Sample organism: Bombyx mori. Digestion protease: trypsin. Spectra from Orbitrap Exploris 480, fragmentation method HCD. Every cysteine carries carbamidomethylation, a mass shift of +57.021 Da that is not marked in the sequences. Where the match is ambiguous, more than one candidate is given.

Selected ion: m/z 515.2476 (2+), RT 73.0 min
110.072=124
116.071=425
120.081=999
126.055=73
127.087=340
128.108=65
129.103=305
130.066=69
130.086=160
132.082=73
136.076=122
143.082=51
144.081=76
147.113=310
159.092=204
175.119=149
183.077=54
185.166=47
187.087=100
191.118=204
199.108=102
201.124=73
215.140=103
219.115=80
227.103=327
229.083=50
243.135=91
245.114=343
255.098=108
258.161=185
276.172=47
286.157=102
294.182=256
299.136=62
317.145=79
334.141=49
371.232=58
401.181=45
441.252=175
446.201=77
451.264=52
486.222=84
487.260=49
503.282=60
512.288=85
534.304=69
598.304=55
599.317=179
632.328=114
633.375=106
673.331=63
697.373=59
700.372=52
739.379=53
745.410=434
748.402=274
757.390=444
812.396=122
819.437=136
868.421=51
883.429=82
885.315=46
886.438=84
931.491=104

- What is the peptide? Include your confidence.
  [+42.0106]-TEGTSAFFK
Match probability: 0.85
Runners-up: something unlisted (confidence 0.15)

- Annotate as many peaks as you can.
  116.071 → a1
120.081 → immonium F
129.103 → y1-H2O
130.086 → y1-NH3
147.113 → y1
191.118 → AF-CO internal
219.115 → AF internal
245.114 → a2
255.098 → b2-H2O
276.172 → y2-H2O
294.182 → y2
317.145 → GTSA internal
441.252 → y3
512.288 → y4
599.317 → y5
700.372 → y6
739.379 → y7-H2O
757.390 → y7
868.421 → y8-H2O
886.438 → y8